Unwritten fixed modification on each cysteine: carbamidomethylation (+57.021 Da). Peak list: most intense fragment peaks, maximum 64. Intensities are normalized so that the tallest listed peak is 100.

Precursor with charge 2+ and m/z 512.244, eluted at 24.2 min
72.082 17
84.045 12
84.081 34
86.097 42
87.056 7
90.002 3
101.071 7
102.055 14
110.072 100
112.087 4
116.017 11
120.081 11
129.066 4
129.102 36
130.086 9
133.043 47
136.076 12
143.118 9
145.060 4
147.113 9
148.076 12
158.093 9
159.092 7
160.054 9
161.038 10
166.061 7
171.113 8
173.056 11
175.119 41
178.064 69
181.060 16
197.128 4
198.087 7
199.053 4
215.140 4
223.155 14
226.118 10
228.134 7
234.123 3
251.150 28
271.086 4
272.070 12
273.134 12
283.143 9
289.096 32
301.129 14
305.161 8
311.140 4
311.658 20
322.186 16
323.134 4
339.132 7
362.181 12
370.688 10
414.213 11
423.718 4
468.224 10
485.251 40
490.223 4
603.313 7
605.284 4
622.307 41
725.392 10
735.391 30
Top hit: CQLHYFR 99%
Mods: only the fixed ones
Molecular formula: C46H66N14O11S
Monoisotopic mass: 1022.4756 Da
Backbone bonds with an ion: 5 of 6
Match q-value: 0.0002
Protein's organism: Homo sapiens
Precursor neutral mass: 1022.473 Da
Annotated peaks:
ion	m/z
immonium Q-NH3	84.045
immonium L/I	86.097
immonium Q	101.071
immonium H	110.072
immonium R-NH3	112.087
immonium F	120.081
a1	133.043
immonium Y	136.076
y1-NH3	158.093
y1	175.119
LH-CO internal	223.155
LH internal	251.150
b2-H2O	271.086
b2-NH3	272.070
HY-CO internal	273.134
YF-CO internal	283.143
b2	289.096
HY internal	301.129
y2-NH3	305.161
YF internal	311.140
y4++	311.658
y2	322.186
LHY internal	414.213
y6-NH3++	423.718
y3-NH3	468.224
y3	485.251
y4-NH3	605.284
y4	622.307
y5	735.391

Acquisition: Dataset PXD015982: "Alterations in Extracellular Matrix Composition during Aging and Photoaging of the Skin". Sample from Homo sapiens. Sample details: material: skin, hip. enzyme=trypsin. Mass spectrometer used: LTQ Orbitrap Velos.